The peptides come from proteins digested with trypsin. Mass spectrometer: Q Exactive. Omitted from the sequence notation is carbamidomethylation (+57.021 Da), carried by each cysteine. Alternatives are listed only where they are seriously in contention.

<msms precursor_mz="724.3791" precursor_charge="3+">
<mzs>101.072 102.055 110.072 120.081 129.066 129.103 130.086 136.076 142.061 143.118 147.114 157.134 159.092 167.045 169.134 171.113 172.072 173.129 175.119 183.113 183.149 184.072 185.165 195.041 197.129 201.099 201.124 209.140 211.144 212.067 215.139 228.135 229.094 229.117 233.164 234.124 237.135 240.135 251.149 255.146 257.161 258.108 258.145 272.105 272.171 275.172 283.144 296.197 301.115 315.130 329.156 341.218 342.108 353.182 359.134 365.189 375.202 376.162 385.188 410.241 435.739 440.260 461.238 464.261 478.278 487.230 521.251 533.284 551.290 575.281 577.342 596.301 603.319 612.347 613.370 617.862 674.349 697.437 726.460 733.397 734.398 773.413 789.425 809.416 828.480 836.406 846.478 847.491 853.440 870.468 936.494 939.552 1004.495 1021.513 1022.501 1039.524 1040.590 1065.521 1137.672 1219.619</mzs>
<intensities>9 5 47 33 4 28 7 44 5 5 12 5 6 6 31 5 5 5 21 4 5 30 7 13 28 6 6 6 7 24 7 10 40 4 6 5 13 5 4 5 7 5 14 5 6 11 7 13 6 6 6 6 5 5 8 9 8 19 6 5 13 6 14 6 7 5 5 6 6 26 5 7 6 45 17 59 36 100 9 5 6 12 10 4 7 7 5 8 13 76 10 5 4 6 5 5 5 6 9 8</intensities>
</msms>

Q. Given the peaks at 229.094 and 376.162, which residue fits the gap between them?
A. It works out to 147.068, which fits phenylalanine (F) (residue mass 147.068).

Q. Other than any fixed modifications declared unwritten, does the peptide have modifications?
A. Nope.

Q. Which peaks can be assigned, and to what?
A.
mz,ion
147.114,y_1 +K
275.172,y_2 +Q
461.238,y_4 +GE
575.281,y_5 +N
674.349,y_6 +V
773.413,y_7 +V
870.468,y_8 +P
435.739,y_8^2
1219.619,y_11 +SYV
229.094,b_2 +NN
376.162,b_3 +F
853.440,b_7
1039.524,b_9 +VS
129.103,y_1-H2O
130.086,y_1-NH3
257.161,y_2-H2O
258.145,y_2-NH3
212.067,b_2-NH3
359.134,b_3-NH3
836.406,b_7-NH3
1021.513,b_9-H2O
1022.501,b_9-NH3
1004.495,b_18-NH3^2
201.099,a_2
296.197,int VPV
301.115,int NGE
315.130,int GEQ
341.218,int INI
375.202,int NFI
410.241,int PVVN
464.261,int NIHV
478.278,int INIH
487.230,int HVSY
101.072,imm Q
102.055,imm E
110.072,imm H
120.081,imm F
136.076,imm Y

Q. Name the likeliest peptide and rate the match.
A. {"NNFINIHVSYVPVVNGEQK": "secure"}